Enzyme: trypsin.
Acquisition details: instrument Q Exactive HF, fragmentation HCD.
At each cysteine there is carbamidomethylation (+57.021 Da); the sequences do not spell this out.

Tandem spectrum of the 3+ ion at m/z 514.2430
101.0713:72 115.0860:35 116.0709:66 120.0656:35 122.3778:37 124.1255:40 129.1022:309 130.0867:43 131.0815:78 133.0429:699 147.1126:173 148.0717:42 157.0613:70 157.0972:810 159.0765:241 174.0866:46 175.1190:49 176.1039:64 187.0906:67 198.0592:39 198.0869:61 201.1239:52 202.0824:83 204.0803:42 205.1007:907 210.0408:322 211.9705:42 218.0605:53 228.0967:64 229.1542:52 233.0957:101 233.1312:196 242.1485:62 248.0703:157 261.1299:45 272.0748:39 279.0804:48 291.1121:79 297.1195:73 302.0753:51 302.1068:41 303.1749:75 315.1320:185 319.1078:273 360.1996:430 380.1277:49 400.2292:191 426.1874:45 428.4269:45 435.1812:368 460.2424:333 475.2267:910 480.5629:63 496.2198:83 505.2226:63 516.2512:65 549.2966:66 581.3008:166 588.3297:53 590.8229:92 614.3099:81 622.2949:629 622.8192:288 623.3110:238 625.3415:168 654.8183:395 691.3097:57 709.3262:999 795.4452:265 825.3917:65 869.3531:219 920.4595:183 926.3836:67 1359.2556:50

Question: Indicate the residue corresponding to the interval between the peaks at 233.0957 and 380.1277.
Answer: Spacing 147.0320 -> methionine (M) with oxidation, residue mass 147.0354.

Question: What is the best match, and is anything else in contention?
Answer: TMM(ox)LQM(ox)GQKPSEK
Chance of being right: 99%

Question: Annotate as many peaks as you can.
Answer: {"y1": 147.1126, "y4": 460.2424, "y5": 588.3297, "y8": 920.4595, "y10 2+": 581.3008, "y11 2+": 654.8183, "y12 3+": 480.5629, "b2": 233.0957, "b3": 380.1277, "y1-H2O": 129.1022, "y1-NH3": 130.0867, "y9-NH3 2+": 516.2512, "y11-CH4SO 2+": 622.8192, "a2": 205.1007, "immonium Q": 101.0713}